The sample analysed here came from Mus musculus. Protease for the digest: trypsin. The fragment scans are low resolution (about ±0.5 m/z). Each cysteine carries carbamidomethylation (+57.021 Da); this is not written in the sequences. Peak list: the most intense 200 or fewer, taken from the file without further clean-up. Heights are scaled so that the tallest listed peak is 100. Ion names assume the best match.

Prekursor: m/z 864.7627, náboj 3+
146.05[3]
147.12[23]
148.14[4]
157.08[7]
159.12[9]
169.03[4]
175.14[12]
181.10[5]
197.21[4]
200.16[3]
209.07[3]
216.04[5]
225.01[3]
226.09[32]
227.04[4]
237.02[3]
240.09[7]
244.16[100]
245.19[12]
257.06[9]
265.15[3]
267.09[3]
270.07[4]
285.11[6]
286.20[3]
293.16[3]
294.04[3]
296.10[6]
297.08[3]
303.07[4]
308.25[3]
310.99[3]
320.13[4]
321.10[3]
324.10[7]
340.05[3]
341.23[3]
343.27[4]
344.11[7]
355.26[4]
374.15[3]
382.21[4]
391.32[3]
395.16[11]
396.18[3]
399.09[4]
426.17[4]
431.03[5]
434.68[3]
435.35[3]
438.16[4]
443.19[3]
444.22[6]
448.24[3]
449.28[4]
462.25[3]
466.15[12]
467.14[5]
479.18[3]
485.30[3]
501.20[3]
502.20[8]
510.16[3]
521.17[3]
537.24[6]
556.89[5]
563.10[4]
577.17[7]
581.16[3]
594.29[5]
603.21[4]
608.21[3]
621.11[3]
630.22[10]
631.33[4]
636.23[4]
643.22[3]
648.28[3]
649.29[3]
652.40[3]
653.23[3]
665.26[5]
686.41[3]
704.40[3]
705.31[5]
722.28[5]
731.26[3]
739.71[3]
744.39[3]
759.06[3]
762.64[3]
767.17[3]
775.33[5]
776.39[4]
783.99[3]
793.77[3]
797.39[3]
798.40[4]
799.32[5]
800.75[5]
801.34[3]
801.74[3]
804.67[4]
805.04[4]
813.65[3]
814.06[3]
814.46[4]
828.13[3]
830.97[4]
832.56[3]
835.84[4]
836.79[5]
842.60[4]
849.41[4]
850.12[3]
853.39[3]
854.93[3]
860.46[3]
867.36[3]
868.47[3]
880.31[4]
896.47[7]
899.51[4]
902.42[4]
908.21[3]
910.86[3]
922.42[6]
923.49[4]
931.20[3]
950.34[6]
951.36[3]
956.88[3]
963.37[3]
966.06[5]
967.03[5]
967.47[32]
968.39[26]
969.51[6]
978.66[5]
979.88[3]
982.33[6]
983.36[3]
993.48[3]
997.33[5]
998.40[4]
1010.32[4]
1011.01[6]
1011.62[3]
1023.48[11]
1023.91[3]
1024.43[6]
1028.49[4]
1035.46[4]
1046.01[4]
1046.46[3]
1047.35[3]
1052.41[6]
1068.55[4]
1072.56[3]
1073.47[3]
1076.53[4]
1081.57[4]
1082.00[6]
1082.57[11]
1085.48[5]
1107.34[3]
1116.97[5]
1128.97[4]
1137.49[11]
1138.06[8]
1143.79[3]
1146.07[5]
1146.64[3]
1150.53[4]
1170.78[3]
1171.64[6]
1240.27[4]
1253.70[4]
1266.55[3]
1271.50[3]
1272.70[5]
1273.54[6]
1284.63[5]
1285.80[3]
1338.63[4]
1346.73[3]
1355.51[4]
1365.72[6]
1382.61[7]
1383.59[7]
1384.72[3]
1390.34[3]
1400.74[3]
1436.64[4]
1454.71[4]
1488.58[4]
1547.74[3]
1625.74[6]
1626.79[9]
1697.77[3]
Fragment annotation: 147.12 is y1 +K; 244.16 is y2 +P; 343.27 is y3 +V; 444.22 is y4 +T; 630.22 is y5 +W; 922.42 is y7 +YE; 1023.48 is y8 +T; 1400.74 is y11 +ETF; 1625.74 is y13 +PK; 175.14 is b2 +SS; 303.07 is b3 +Q; 502.20 is b5 +QA; 797.39 is b8 +ASH; 896.47 is b9 +V; 967.47 is b10 +A; 226.09 is y2-H2O; 159.12 is Imm-W; 631.33 is y5+i; 923.49 is y7+i
Best match: SSQQAASHVAPKETFTYEWTVPK
Confidence in the match: firm, 99%
Modifications: none; Molecular formula: C117H174N30O37; Matched intensity: 27%; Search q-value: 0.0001; Taxon: Mus musculus; Neutral mass: 2591.266 Da; Residues whose order the peaks leave open: Q4-A5, A6-H8, P11-K12, E13-F15, Y17-E18